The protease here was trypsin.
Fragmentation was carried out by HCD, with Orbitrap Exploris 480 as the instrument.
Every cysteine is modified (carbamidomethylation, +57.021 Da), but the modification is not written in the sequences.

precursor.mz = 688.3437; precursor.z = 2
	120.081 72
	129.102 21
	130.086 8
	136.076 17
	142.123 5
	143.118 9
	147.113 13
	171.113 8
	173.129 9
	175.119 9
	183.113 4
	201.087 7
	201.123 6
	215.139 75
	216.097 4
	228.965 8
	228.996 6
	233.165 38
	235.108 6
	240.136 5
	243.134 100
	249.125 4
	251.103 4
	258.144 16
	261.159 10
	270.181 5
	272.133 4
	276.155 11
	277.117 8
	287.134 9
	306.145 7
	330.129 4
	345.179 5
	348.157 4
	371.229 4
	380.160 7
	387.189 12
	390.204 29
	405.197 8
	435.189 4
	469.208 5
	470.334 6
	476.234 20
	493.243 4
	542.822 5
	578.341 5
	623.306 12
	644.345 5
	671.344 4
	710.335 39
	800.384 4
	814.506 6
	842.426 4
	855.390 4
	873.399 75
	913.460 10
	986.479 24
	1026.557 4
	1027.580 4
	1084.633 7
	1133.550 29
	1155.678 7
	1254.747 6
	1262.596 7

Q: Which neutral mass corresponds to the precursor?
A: 1374.673 Da, i.e. (m/z − 1.00728) × 2.

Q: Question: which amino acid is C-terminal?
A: Lysine [K].

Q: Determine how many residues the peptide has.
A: Residue count: 11.

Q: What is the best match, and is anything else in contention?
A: LEFIYSFAEEK
Reliability: 0.99
Other contenders: nothing close

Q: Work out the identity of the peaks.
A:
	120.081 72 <immonium F>
	129.102 21 <y1-H2O>
	130.086 8 <y1-NH3>
	136.076 17 <immonium Y>
	142.123 5 <?>
	143.118 9 <?>
	147.113 13 <y1>
	171.113 8 <?>
	173.129 9 <?>
	175.119 9 <?>
	183.113 4 <?>
	201.087 7 <int(AE)>
	201.123 6 <?>
	215.139 75 <a2>
	216.097 4 <?>
	228.965 8 <?>
	228.996 6 <?>
	233.165 38 <int(FI-CO)>
	235.108 6 <int(SF)>
	240.136 5 <?>
	243.134 100 <b2>
	249.125 4 <int(EF-CO)>
	251.103 4 <int(YS)>
	258.144 16 <y2-H2O>
	261.159 10 <int(FI)>
	270.181 5 <?>
	272.133 4 <?>
	276.155 11 <y2>
	277.117 8 <int(EF)>
	287.134 9 <?>
	306.145 7 <int(SFA)>
	330.129 4 <int(AEE)>
	345.179 5 <?>
	348.157 4 <int(FAE)>
	371.229 4 <?>
	380.160 7 <?>
	387.189 12 <y3-H2O>
	390.204 29 <b3>
	405.197 8 <y3>
	435.189 4 <int(SFAE)>
	469.208 5 <int(YSFA)>
	470.334 6 <?>
	476.234 20 <y4>
	493.243 4 <?>
	542.822 5 <?>
	578.341 5 <?>
	623.306 12 <y5>
	644.345 5 <?>
	671.344 4 <?>
	710.335 39 <y6>
	800.384 4 <?>
	814.506 6 <?>
	842.426 4 <?>
	855.390 4 <y7-H2O>
	873.399 75 <y7>
	913.460 10 <?>
	986.479 24 <y8>
	1026.557 4 <?>
	1027.580 4 <?>
	1084.633 7 <?>
	1133.550 29 <y9>
	1155.678 7 <?>
	1254.747 6 <?>
	1262.596 7 <y10>

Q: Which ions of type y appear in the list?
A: y1, y2, y3, y4, y5, y6, y7, y8, y9 and y10.